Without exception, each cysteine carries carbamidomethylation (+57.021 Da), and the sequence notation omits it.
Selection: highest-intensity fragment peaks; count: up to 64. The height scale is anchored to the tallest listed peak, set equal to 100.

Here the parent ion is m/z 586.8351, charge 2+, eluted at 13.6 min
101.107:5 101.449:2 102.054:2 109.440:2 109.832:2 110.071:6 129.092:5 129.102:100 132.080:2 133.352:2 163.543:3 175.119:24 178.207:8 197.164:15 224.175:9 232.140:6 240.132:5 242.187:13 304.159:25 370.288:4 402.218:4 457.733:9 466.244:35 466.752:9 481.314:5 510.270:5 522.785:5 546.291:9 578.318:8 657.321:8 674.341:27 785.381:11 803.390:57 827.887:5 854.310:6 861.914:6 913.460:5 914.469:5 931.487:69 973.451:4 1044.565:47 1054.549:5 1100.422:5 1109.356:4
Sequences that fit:
1) KLKEQLEER (99%)
PTMs: none; Molecular formula: C50H89N15O17; Theoretical neutral mass: 1171.6561 Da; Mass error: -0.4 ppm; Observed mass: 1171.656 Da; Order not shown by the fragments: L6-E7
Fragment annotation: 101.107: a_1; 102.054: immonium E; 175.119: y_1; 224.175: b_2-H2O; 242.187: b_2; 304.159: y_2; 370.288: b_3; 457.733: y_7-NH3^2; 466.244: y_7^2; 481.314: b_4-H2O; 522.785: y_8^2; 546.291: y_4; 578.318: precursor-NH3^2; 657.321: y_5-NH3; 674.341: y_5; 785.381: y_6-H2O; 803.390: y_6; 913.460: y_7-H2O; 914.469: y_7-NH3; 931.487: y_7; 1044.565: y_8

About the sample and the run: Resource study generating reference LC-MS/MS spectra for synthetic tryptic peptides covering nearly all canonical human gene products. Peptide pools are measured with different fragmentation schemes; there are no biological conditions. Sample details: run type: standard. The peptide ions were fragmented by HCD. Material: synthetic peptides.